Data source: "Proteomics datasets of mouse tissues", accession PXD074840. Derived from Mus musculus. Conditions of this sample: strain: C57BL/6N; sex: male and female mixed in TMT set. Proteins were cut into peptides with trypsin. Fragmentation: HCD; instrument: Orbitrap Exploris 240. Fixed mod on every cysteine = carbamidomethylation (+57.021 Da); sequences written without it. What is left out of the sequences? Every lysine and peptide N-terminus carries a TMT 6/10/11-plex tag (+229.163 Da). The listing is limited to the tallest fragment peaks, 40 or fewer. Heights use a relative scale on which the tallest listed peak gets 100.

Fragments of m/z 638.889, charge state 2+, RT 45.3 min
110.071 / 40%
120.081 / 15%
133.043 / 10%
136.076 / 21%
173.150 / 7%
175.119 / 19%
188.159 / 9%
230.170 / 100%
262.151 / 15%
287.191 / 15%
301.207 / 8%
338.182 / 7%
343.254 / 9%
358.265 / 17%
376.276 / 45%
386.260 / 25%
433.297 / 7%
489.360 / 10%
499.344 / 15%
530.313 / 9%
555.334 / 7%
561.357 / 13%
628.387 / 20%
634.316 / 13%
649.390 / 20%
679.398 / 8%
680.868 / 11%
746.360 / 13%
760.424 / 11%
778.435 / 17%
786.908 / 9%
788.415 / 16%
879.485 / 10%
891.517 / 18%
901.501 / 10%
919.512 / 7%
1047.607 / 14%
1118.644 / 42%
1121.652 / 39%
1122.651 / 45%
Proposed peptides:
#1 GVIECLK | 0.99
Monoisotopic mass: 1275.7626 Da | Explained intensity: 47% | Protein: Isocitrate dehydrogenase [NAD] subunit, mitochondrial (Idh3b, Q91VA7) | Residues: 180-186 | Measured neutral mass: 1275.763 Da | Order taken from the database: none
Interpreted peaks: whole tag at 230.170 | y1 at 376.276 | b2 at 386.260 | y3 at 649.390 | b4 at 628.387 | y5 at 891.517 | y4 at 778.435 | a2 at 358.265 | b5 at 788.415 | b1 at 287.191 | b3 at 499.344 | y4-H2O at 760.424 | Imm-C(cam) at 133.043 | y2 at 489.360 | b6 at 901.501